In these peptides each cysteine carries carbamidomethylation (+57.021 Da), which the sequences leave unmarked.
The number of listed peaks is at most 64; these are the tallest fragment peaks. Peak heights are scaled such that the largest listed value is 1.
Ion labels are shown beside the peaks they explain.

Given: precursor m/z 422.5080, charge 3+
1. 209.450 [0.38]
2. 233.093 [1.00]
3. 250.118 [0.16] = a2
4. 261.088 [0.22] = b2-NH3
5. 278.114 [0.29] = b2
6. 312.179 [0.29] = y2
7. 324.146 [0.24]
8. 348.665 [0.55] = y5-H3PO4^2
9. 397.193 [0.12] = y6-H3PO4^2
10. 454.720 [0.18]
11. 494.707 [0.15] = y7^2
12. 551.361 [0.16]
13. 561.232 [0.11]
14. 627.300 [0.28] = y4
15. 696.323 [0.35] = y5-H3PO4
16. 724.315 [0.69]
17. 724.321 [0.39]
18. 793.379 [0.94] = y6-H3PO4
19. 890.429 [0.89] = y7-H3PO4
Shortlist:
#1 YNPPS[+79.9663]WEHR 0.99
Chemical formula: C54H73N16O18P | Intensity explained: 57% | Cleavages seen: 3 of 8 | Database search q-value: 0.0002 | From protein: Myotubularin-related protein 5 (SBF1, O95248) | Protein positions: 1074-1082 | Taxon: Homo sapiens | Neutral mass: 1264.502 Da

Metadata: The sample is from Homo sapiens. Enzymatic digestion was performed using trypsin. Run on Q Exactive HF-X. Where isotope peaks gave a fragment's charge, it was converted to its singly charged m/z.